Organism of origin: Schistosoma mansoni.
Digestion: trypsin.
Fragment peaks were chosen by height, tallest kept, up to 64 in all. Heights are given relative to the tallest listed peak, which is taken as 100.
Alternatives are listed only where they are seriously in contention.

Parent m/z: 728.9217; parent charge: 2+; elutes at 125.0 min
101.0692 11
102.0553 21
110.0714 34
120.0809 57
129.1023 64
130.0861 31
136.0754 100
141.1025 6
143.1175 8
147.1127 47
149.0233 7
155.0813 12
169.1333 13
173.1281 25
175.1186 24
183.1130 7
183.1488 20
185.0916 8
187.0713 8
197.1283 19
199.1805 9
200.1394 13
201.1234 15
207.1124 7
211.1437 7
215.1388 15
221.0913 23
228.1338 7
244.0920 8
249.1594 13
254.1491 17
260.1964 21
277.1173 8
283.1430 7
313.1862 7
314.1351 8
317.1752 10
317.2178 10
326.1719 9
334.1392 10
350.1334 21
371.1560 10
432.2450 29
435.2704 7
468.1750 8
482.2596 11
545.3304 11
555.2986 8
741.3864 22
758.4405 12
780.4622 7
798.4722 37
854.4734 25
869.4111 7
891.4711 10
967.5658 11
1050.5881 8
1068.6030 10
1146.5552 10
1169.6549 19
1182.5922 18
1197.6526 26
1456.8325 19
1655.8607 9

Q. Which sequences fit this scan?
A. IDRLNELITELK 0.99

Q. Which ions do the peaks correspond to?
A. imm(E) (102.0553), y1-H2O (129.1023), y1-NH3 (130.0861), y1 (147.1127), a2 (201.1234), y2 (260.1964), b6 (741.3864), b7 (854.4734), b9-H2O (1050.5881), b9 (1068.6030), a10 (1169.6549), b10 (1197.6526), prec (1456.8325)

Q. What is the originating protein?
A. Dihydrolipoamide acetyltransferase component of pyruvate dehydrogenase complex (A0A3Q0KH03), residues 249 to 260 (shared; other genes: 1).

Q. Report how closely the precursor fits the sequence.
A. We calculate m/z 728.9221, so the error is -0.6 ppm.

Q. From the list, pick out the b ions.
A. b6, b7, b9 and b10.